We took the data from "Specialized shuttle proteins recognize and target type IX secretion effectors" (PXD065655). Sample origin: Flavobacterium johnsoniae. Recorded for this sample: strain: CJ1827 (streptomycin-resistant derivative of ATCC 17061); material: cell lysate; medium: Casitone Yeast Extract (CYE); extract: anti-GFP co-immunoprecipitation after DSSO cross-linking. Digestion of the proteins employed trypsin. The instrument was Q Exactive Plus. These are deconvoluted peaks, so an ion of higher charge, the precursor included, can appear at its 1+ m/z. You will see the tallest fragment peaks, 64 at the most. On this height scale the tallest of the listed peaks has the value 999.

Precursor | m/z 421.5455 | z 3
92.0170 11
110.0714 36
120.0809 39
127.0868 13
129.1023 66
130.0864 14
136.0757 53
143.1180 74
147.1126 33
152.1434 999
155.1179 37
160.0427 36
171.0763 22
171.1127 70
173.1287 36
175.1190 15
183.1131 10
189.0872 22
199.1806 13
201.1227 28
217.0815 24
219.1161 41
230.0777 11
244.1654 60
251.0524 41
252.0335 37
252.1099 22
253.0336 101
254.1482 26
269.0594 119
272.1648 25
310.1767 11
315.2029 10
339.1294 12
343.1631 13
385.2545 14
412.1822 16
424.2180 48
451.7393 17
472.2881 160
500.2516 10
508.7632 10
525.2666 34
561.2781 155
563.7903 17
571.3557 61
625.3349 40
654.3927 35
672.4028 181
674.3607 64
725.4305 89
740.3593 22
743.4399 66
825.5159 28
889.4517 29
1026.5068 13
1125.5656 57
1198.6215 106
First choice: M[Oxidation]VNDLIHNYK (confidence 0.90)
Modified residues: oxidation on M1 | Chemical formula: C55H87N15O17S | Precursor error: +1.7 ppm | Matched intensity: 19% | Protein match: DNA-directed RNA polymerase subunit beta (rpoB, A5FIJ3) | Protein's organism: Flavobacterium johnsoniae | Order not shown by the fragments: M1-V2, D4-L5
Matched peaks: 110.07: immonium H; 129.10: y1-H2O; 130.09: y1-NH3; 136.08: immonium Y; 147.11: y1; 183.11: b2-CH4SO; 219.12: a2; 310.18: y2; 412.18: b4-CH4SO; 424.22: y3; 451.74: y7 2+; 500.25: y8-NH3 2+; 508.76: y8 2+; 525.27: b5-CH4SO; 561.28: y4; 674.36: y5; 889.45: b8-CH4SO